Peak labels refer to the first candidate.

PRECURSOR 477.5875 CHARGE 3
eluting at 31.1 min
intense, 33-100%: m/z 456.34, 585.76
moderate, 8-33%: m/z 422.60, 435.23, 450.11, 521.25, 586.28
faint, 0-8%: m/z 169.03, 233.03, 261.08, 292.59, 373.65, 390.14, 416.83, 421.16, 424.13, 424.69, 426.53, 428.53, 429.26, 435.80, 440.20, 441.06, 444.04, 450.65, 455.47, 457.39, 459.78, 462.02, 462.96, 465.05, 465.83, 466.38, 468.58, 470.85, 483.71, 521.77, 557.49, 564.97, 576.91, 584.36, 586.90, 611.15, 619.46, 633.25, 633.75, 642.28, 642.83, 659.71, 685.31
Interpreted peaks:
y(5)+	584.36
y(7)++ +RT	421.16
y(8)++ +V	470.85
y(9)++ +T	521.25
y(10)++ +E	585.76
y(11)++ +L	642.28
b(2)+ +M(ox)L	261.08
b(3)+ +E	390.14
b(7)++	424.13
a(2)+	233.03
b(11)+++ or y(11)-H2O+++	422.60
Peptide: M(ox)LETVRTPALHF
Confidence in the match: high
Precursor mass error: +1.3 ppm; Intensity explained: 31%; Backbone bonds with an ion: 6 of 11; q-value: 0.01; Protein: Apolipoprotein B-100 (APOB, P04114); Residues: 1312-1323; Organism: Homo sapiens; Observed mass: 1429.741 Da; Stretches of unproven order: R6-T7, P8-F12

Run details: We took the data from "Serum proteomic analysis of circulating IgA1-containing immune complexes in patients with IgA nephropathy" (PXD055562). The sample material stems from Homo sapiens. Digestion: trypsin. Spectrometer: LTQ Orbitrap Velos. Low-resolution MS/MS; allow 0.5 m/z on fragment masses.